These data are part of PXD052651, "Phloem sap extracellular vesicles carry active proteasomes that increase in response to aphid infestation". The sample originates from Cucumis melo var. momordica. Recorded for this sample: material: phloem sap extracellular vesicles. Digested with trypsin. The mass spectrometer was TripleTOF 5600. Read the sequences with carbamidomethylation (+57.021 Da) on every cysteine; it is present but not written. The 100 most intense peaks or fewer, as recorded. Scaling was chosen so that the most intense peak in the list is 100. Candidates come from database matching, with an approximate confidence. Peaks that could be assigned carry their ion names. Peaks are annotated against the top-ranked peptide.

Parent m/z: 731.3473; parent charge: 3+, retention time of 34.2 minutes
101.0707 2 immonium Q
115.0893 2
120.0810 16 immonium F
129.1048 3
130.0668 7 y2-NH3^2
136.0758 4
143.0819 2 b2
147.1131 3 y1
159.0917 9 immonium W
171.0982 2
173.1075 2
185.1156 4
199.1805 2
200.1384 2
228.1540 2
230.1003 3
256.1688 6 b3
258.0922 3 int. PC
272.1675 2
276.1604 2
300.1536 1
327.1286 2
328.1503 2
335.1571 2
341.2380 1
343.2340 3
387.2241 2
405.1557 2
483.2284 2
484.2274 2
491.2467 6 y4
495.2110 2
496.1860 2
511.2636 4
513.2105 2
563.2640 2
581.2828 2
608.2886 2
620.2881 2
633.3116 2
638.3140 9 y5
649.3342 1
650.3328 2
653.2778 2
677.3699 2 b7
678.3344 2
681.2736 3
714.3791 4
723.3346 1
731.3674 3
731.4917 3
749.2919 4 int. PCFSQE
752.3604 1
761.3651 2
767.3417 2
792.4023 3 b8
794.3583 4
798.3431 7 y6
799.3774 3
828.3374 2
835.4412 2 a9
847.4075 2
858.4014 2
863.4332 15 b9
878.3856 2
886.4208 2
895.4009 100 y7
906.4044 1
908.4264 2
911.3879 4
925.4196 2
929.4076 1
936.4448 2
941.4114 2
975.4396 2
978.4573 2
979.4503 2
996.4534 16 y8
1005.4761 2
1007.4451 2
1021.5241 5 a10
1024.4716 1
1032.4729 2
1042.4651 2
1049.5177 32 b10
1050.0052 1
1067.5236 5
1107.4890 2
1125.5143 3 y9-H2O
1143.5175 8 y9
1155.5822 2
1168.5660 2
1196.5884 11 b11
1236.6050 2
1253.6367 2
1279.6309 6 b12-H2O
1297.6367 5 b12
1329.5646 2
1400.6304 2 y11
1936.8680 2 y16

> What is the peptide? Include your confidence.
AAILGNHDAWFTPCFSQEK (prob. 0.99)

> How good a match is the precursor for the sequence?
m/z calculated: 731.3458. Resulting error: +2.0 ppm.